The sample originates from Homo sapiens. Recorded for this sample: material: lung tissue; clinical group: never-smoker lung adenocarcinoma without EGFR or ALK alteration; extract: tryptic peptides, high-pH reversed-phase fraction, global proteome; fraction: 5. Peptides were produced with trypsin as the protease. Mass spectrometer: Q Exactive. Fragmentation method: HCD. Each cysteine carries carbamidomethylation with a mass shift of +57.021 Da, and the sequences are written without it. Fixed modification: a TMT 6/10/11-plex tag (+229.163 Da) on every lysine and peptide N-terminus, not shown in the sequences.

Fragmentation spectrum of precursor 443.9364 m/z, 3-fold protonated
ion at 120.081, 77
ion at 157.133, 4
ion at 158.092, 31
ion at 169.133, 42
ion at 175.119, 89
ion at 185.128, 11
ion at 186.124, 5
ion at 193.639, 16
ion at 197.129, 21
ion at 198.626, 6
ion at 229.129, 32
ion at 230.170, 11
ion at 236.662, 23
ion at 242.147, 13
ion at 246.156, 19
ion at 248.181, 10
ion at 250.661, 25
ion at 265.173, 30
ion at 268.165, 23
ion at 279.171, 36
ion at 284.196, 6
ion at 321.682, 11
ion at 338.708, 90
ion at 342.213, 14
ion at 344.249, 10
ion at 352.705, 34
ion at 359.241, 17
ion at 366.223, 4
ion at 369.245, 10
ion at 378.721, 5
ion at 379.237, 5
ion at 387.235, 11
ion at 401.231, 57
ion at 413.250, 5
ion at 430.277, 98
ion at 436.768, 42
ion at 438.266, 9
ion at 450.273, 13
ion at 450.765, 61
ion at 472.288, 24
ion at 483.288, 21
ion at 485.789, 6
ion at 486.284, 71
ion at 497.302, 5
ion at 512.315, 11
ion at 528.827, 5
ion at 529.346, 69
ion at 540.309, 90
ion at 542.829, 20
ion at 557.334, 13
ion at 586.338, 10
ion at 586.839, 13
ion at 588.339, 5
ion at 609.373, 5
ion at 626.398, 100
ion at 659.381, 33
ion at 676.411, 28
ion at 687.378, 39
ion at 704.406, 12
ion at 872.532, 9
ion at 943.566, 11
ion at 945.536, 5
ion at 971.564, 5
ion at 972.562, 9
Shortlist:
* RNGFPVALAR - 99%
Modified residues: only the fixed ones
Precursor error: -0.5 ppm
Intensity explained: 78%
Cleavages seen: 9 of 9
Protein match: Myeloperoxidase (MPO, P05164)
Observed mass: 1328.787 Da
Fragment ions: y6 626.398 | y4 430.277 | b3-NH3 540.309 | y1 175.119 | immonium F 120.081 | b7 2+ 486.284 | y5 529.346 | b6 2+ 450.765 | b5 2+ 401.231 | internal-PV-CO 169.133 | b4-NH3 687.378 | b3 2+ 279.171 | b4 2+ 352.705 | y2-NH3 229.129 | y1-NH3 158.092 | y5 2+ 265.173 | a4 676.411 | b2 2+ 250.661 | internal-PVA 268.165 | internal-PV 197.129 | b2-NH3 483.288 | b8 2+ 542.829 | y2 246.156 | y3 359.241 | b1 2+ 193.639 | y3-NH3 342.213 | b3 557.334 | b2-NH3 2+ 242.147 | b4 704.406 | a7 943.566 | intact tag 230.170 | internal-AL 185.128 | y5-NH3 512.315 | y7 2+ 387.235 | internal-VAL 284.196 | y6-NH3 609.373 | y4-NH3 413.250 | y7-NH3 2+ 378.721 | b7 971.564 | internal-AL-CO 157.133